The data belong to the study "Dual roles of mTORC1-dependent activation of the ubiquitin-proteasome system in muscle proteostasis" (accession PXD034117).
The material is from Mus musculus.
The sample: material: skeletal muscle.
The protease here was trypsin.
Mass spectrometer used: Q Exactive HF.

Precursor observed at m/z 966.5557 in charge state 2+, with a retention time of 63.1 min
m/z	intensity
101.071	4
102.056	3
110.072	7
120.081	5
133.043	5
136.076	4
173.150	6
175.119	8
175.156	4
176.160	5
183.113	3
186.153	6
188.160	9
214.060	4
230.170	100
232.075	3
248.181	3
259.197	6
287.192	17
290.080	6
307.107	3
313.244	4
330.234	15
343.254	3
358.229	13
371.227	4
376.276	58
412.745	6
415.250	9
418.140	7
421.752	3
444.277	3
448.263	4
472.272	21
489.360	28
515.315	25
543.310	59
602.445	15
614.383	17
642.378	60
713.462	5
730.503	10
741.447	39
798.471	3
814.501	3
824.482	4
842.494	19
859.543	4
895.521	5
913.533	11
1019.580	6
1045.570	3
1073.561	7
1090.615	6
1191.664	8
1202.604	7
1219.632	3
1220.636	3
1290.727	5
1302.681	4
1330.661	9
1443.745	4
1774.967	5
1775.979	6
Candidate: [+229.1629]-GAGGAVVTAC[+57.0215]EQLLK[+229.1629] (confidence 0.99)
Theoretical neutral mass: 1931.0916 Da; Precursor error: +2.7 ppm; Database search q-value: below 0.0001; Observed mass: 1931.097 Da
Explained peaks:
y1: 376.276
y2: 489.360
y3: 602.445
y4: 730.503
y5: 859.543
y6: 1019.580
y7: 1090.615
y8: 1191.664
y9: 1290.727
b1: 287.192
b2: 358.229
b3: 415.250
b4: 472.272
b5: 543.310
b6: 642.378
b7: 741.447
b8: 842.494
b9: 913.533
b10: 1073.561
b11: 1202.604
b12: 1330.661
b13: 1443.745
b8-18: 824.482
b9-18: 895.521
a1: 259.197
a2: 330.234
a4: 444.277
a5: 515.315
a6: 614.383
a8: 814.501
a10: 1045.570
AC[+57.0215] internal: 232.075
C[+57.0215]E internal: 290.080
AVVT internal: 371.227
C[+57.0215]EQ internal: 418.140
immonium Q: 101.071
immonium E: 102.056
immonium C(cam): 133.043
cleaved tag: 230.170